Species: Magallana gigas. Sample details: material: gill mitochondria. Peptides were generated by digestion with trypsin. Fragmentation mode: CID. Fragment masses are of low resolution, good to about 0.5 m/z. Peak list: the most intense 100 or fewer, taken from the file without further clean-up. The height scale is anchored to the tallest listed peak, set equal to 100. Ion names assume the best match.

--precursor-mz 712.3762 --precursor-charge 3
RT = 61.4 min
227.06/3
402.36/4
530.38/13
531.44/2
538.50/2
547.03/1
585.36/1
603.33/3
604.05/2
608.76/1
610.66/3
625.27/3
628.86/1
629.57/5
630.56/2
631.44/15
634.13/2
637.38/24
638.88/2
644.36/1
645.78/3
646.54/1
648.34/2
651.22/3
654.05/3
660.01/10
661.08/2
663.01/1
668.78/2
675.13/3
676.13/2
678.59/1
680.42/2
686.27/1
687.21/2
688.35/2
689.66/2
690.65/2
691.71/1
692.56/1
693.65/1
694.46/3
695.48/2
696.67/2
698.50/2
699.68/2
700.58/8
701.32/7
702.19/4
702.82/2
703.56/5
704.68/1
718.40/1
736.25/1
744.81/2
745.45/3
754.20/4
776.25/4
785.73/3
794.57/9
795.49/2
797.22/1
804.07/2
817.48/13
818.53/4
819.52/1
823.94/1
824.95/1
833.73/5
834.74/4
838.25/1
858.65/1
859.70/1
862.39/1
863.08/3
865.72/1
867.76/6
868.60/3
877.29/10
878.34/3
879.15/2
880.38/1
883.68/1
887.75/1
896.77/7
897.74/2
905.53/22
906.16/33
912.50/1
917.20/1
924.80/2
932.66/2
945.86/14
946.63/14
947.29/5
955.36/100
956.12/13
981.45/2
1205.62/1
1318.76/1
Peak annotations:
y3: 402.36
y5: 629.57
y7: 817.48
y13++: 776.25
y14++: 833.73
y15++: 877.29
y16++: 905.53
y17++: 955.36
b7: 700.58
b11++: 603.33
b12++: 660.01
b14++: 754.20
b16++: 867.76
y6-H2O: 698.50
b15-H2O++: 794.57
y4 or y9++: 530.38
y17-H2O+++ or y17-NH3+++: 631.44
y5 M+1: 630.56
y7 M+1: 818.53
Peptide: LLVGSDDYGRELTSVQNLR
Confidence: very high
Modified residues: none | Theoretical neutral mass: 2134.1018 Da | Precursor mass error: +2.3 ppm | Matched intensity: 48% | Backbone bonds with an ion: 10 of 18 | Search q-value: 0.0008 | Order not fixed by the main ion series: Y8-E11, T13-S14, V15-Q16, N17-R19